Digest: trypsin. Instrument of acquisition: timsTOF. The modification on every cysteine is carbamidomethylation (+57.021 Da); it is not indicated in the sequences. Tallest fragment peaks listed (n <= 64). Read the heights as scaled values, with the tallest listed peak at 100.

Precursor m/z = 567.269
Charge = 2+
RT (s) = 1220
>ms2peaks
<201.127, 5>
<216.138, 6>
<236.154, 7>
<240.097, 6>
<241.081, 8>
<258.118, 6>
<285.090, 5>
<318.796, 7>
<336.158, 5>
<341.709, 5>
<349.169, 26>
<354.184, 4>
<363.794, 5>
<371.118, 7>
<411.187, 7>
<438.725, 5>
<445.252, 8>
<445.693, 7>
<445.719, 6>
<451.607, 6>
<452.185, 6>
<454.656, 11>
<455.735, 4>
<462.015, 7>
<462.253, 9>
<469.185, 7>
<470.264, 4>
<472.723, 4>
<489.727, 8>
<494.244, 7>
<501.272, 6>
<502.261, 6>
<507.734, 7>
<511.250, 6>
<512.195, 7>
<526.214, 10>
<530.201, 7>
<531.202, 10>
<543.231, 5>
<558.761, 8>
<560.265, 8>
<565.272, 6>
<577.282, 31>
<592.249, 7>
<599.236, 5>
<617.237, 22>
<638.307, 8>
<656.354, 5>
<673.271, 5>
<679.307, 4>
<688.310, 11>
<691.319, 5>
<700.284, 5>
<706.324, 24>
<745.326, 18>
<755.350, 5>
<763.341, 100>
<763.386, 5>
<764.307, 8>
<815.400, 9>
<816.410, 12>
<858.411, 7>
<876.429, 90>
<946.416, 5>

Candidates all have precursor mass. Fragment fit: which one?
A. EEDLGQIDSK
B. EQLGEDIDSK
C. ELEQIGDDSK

Select B (EQLGEDIDSK).

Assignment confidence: near certain, 99%
Explained peaks:
ion	m/z
y7	763.341
y8	876.429
y5	577.282
y3	349.169
y6	706.324
y7-H2O	745.326
y6-H2O	688.310
y4	462.253
b2-NH3	241.081
y5-NH3	560.265
p-NH3++	558.761
y8-H2O	858.411
b4-NH3	411.187
y9-NH3++	494.244
y2-H2O	216.138
b2-H2O	240.097
y8++	438.725